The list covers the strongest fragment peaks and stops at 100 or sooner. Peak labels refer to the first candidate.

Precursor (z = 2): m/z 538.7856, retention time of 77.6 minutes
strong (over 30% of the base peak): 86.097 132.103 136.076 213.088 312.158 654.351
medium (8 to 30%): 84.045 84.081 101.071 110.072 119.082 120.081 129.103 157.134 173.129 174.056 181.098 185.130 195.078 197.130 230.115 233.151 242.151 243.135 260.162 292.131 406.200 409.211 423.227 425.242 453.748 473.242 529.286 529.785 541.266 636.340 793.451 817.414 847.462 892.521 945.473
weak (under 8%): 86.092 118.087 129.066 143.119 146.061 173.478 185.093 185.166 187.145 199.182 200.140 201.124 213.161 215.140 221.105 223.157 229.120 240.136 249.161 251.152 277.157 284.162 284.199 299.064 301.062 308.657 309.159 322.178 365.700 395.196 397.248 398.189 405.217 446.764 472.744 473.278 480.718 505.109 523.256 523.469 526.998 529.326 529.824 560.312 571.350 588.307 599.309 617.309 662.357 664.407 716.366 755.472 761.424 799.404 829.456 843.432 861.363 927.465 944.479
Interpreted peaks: 132.103 [y1 +I], 260.162 [y2 +Q], 423.227 [y3 +Y], 847.462 [y7], 230.115 [b2 +TQ], 541.266 [b5 +PDV], 654.351 [b6 +I], 817.414 [b7 +Y], 945.473 [b8 +Q], 242.151 [y2-18], 243.135 [y2-17], 405.217 [y3-18], 406.200 [y3-17], 829.456 [y7-18], 213.088 [b2-17], 309.159 [b3-18], 523.256 [b5-18], 636.340 [b6-18], 799.404 [b7-18], 927.465 [b8-18], 529.785 [precursor-18^2+], 185.166 [internal-VI-28], 213.161 [internal-VI], 249.161 [internal-IY-28], 277.157 [internal-IY], 292.131 [internal-YQ], 312.158 [internal-PDV], 425.242 [internal-PDVI], 588.307 [internal-PDVIY], 716.366 [internal-PDVIYQ], 84.045 [immonium Q-17], 86.097 [immonium L/I], 101.071 [immonium Q], 136.076 [immonium Y]
Interpretation: TQPDVIYQI - near certain, 99%
Mods: none
Chemical formula: C49H77N11O16
Theoretical neutral mass: 1075.5550 Da
Mass error: +1.6 ppm
Intensity explained: 58%
Bonds covered: 5 of 8
Protein match: Methionine synthase (MTR, Q99707)
Residues: 73-81
Taxon: Homo sapiens

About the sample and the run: Source organism: Homo sapiens. No protease was used to prepare these peptides. Peptides were fragmented with HCD and the spectra were recorded on Orbitrap Fusion.